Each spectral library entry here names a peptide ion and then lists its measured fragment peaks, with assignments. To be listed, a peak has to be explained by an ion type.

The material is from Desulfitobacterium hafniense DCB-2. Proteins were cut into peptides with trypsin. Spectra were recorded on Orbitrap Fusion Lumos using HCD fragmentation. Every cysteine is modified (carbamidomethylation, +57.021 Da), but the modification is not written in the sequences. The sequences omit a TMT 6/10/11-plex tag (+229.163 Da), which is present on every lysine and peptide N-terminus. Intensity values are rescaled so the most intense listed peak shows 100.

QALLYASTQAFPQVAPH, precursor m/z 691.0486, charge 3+
110.072  8 immonium H, 120.082  7 immonium F, 136.077  56 immonium Y,
156.078  43 y1, 198.125  5 internal PQ-CO, 226.120  36 internal PQ,
230.116  7 internal TQ, 235.120  23 y2-H2O, 253.131  47 y2,
324.169  14 y3, 325.189  24 internal PQV, 358.231  12 b1,
396.227  23 internal PQVA, 401.272  5 a2, 423.236  5 y4,
429.269  28 b2, 514.358  10 a3, 542.354  55 b3,
648.351  18 y6, 655.439  100 b4, 790.509  8 a5,
818.504  39 b5, 889.540  24 b6, 958.565  10 b7-H2O
Conf.: 99%